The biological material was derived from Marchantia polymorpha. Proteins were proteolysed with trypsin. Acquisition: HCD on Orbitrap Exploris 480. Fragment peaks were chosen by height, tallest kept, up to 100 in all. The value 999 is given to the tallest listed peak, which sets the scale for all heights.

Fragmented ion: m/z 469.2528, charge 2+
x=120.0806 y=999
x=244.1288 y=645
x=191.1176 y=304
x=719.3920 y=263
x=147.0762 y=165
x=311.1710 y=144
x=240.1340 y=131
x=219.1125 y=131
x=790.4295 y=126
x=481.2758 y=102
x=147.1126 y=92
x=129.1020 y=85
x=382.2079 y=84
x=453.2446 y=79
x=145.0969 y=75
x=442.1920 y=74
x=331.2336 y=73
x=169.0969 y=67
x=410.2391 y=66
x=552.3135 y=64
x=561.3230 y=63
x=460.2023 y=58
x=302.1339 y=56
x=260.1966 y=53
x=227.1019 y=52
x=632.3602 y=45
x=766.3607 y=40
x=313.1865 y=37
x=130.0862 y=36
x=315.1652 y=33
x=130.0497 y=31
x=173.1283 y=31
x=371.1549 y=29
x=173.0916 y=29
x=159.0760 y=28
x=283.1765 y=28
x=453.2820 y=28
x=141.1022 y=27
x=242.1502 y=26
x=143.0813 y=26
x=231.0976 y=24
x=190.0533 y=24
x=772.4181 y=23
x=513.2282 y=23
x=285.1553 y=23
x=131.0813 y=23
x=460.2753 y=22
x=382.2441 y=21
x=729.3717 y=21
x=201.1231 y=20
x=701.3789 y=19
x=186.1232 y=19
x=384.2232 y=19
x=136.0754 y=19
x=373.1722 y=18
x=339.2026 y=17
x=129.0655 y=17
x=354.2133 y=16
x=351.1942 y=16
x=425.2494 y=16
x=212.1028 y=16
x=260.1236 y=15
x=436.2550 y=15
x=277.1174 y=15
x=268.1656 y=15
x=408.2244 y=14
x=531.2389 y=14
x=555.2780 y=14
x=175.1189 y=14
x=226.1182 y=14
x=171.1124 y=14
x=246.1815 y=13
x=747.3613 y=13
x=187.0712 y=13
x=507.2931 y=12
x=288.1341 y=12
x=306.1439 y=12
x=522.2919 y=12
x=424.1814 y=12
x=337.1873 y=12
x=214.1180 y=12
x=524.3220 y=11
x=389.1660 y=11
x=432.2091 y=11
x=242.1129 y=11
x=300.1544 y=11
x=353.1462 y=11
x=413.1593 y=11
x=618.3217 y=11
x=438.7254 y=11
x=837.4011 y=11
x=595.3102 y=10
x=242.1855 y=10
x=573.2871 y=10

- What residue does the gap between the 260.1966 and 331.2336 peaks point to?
  It works out to 71.0370, which fits alanine (A) (residue mass 71.0371).

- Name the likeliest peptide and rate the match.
  FASATEALK
Conf.: almost certain, 99%

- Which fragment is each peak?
  y1: 147.1126
y2: 260.1966
y3: 331.2336
y4: 460.2753
y5: 561.3230
y6: 632.3602
y7: 719.3920
y8: 790.4295
b2: 219.1125
b3: 306.1439
y1-H2O: 129.1020
y1-NH3: 130.0862
y2-H2O: 242.1855
y7-H2O: 701.3789
y7-H2O 2+: 351.1942
y8-H2O: 772.4181
b3-H2O: 288.1341
a2: 191.1176
internal AS-CO: 131.0813
internal AT-CO: 145.0969
internal AS: 159.0760
internal AT: 173.0916
internal TE: 231.0976
internal SAT-H2O: 242.1129
internal SAT: 260.1236
internal ATE: 302.1339
internal ATEA: 373.1722
internal SATE: 389.1660
imm. F: 120.0806

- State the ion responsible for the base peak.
  The ion observed at m/z 120.0806 is imm. F. It represents the immonium ion of phenylalanine.